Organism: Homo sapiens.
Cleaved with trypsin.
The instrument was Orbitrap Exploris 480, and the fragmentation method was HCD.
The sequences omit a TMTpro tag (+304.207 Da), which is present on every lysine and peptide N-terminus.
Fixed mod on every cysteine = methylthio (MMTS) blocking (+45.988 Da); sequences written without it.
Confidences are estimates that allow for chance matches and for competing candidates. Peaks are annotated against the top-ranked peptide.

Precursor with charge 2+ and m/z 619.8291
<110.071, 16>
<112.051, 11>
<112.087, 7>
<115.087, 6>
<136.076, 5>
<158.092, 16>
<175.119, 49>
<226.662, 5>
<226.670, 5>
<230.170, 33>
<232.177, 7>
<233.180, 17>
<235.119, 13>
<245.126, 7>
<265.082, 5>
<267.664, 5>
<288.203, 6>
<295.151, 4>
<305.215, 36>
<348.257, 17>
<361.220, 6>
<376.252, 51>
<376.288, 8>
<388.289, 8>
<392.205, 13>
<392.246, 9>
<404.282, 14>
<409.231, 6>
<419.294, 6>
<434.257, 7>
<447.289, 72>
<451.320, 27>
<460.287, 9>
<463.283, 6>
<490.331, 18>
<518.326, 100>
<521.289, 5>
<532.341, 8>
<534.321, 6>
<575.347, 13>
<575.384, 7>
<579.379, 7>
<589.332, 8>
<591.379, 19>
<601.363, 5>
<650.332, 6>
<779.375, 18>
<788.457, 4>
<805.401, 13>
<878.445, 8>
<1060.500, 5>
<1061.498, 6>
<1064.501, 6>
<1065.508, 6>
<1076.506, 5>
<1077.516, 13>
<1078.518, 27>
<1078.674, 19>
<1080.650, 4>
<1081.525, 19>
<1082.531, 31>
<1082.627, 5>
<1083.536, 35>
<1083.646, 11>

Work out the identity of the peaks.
{"y1": 175.119, "y3": 361.220, "y4": 460.287, "y5": 589.332, "y7": 805.401, "b1": 434.257, "b2": 521.289, "b3": 650.332, "b4": 779.375, "b5": 878.445, "y1-NH3": 158.092, "y2-NH3": 245.126, "imm(R-NH3)": 112.087, "tag ion": 305.215}

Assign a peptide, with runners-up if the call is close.
1. ESEEVVSR, probability 99%

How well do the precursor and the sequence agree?
Calculated m/z 619.8310 implies an error of -3.1 ppm.

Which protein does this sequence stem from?
Prelamin-A/C (LMNA, P02545), residues 65 to 72.

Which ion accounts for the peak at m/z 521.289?
The peak at m/z 521.289 is the ion b2, which here means the first 2 residues (ES), charge 1+.

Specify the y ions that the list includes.
y1, y3, y4, y5 and y7.